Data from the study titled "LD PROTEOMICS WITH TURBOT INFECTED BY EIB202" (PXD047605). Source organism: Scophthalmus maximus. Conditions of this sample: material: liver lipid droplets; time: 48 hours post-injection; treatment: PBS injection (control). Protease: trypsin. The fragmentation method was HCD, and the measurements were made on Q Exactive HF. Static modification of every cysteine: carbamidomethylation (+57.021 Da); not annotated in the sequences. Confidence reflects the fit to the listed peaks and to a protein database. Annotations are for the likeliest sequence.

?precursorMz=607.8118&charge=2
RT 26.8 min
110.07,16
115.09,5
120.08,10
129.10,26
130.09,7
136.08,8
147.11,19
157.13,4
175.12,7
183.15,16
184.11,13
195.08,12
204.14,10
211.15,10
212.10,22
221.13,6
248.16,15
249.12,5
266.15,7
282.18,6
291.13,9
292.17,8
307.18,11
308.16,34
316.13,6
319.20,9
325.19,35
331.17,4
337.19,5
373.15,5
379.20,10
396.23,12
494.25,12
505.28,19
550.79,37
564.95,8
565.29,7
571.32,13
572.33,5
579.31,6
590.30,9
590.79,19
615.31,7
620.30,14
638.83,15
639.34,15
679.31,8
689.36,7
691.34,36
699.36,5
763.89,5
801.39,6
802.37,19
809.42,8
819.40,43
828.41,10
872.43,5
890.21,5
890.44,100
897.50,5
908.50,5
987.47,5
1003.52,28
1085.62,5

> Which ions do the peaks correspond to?
y1 +K = 147.11, y2 +T = 248.16, y3 +A = 319.20, y4 +W = 505.28, y5 +D = 620.30, y6 +A = 691.34, y7 +Q = 819.40, y8 +A = 890.44, y9 +L = 1003.52, y10^2 +P = 550.79, b2 +NP = 212.10, b3 +L = 325.19, b4 +A = 396.23, y1-H2O = 129.10, y1-NH3 = 130.09, y7-H2O = 801.39, y7-NH3 = 802.37, y8-H2O = 872.43, b2-NH3 = 195.08, b3-H2O = 307.18, b3-NH3 = 308.16, b4-NH3 = 379.20, a2 = 184.11, internal PL-CO = 183.15, internal PL = 211.15, internal PLA = 282.18, internal ADW = 373.15

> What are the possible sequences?
NPLAQADWATK
Assignment confidence: 0.99